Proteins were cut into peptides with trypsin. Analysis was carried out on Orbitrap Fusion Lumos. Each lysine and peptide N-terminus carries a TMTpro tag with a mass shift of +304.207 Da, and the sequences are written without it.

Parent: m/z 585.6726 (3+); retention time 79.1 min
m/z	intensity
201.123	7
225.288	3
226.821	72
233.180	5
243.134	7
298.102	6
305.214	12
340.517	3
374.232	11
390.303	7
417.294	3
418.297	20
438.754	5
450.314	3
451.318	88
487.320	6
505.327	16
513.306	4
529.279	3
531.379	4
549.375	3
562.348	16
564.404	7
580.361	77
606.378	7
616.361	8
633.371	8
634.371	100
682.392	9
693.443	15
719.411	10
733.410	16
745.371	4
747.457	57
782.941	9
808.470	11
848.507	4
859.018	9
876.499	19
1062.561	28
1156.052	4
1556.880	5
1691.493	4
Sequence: ISEIEADLEK
Estimated confidence: 99%
Chemical formula: C65[13C]14H133N13[15N]4O26 | Mass error: +0.1 ppm | Explained intensity: 70% | Cleavages seen: 9 of 9 | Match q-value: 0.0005
Matched peaks:
ion	m/z
y1+	451.32
y2+	580.36
y3+	693.44
y4+	808.47
b1+	418.30
b2+	505.33
b3+	634.37
b4+	747.46
b5+	876.50
b7+	1062.56
y2-H2O+	562.35
b2-H2O+	487.32
b3-H2O+	616.36
a1+	390.30
a3+	606.38
a5+	848.51
EI internal	243.13
tag ion	305.21